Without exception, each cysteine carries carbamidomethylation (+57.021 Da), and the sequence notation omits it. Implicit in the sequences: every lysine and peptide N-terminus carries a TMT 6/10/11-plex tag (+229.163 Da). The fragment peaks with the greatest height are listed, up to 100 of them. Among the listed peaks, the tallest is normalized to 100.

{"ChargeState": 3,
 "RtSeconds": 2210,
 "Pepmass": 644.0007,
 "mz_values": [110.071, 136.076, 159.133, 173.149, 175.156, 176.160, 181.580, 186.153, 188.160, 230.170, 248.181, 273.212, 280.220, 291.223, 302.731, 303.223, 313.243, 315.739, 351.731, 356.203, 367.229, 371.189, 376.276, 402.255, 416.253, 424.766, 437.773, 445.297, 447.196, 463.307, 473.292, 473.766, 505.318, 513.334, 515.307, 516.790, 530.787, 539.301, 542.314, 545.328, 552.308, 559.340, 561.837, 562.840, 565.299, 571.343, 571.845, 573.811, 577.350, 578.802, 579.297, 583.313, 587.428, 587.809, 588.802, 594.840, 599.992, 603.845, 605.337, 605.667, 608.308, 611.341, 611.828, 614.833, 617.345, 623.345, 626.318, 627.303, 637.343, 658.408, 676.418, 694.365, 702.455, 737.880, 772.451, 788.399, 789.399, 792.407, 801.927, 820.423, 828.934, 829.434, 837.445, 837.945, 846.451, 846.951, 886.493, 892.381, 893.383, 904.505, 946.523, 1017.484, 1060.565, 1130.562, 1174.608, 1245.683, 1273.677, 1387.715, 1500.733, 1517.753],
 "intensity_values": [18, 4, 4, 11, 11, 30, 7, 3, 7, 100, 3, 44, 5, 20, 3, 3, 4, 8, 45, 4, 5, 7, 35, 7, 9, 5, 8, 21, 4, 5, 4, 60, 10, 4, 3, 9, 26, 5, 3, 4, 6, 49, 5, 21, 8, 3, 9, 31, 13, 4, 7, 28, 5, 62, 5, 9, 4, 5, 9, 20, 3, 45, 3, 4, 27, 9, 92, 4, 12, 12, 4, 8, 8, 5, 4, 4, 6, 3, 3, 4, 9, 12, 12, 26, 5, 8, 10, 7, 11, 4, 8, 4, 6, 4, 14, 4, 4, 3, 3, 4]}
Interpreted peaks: 376.276: y_1 +K, 587.428: b_1 +K, 702.455: b_2 +D, 351.731: b_2^2+, 416.253: b_3^2+ +E, 946.523: b_4 +D, 473.766: b_4^2+, 1060.565: b_5 +N, 530.787: b_5^2+, 1174.608: b_6 +N, 587.809: b_6^2+, 1273.677: b_7 +V, 637.343: b_7^2+, 1387.715: b_8 +N, 694.365: b_8^2+, 445.297: y_2-H3PO4, 559.340: y_3-H3PO4, 658.408: y_4-H3PO4, 772.451: y_5-H3PO4, 886.493: y_6-H3PO4, 1130.562: y_8-H3PO4, 578.802: b_6-H2O^2+, 579.297: b_6-NH3^2+, 1245.683: a_7, 611.341: prec-H3PO4^3+, 230.170: whole tag
Call: KDEDNNVNS[+79.9663]K
Probability: 99%
Runners-up: none
Formula: C69[13C]12H136N18[15N]3O30P | Theoretical neutral mass: 1928.9813 Da | Share of listed intensity explained: 44% | Bonds covered: 9 of 9 | Organism: Plasmodium falciparum | Neutral mass: 1928.980 Da

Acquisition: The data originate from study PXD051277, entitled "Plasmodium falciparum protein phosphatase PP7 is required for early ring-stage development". The sample under study is from Plasmodium falciparum 3D7. The study examines the role of the calcium-dependent phosphatase PP7 in asexual blood-stage Plasmodium falciparum using a rapamycin-inducible DiCre gene disruption line. Schizonts from vehicle (DMSO) and rapamycin-treated PP7-HA:loxP parasites (five replicates each) were pooled into one TMT10plex set for phosphoproteomics, so each run mixes both conditions. Experimental condition: strain: 3D7 DiCre PP7-HA:loxP; material: schizonts (saponin-lysed parasite pellet); medium: RPMI 1640 with Albumax II in human erythrocytes; extract: SMOAC phosphopeptide enrichment, basic reversed-phase fractionation; tmt channels: vehicle (DMSO) vs rapamycin-induced PP7 disruption, 5 each; fraction: fraction 4. The sample was digested using trypsin. The instrument in this experiment was Orbitrap Eclipse; ions were fragmented by HCD.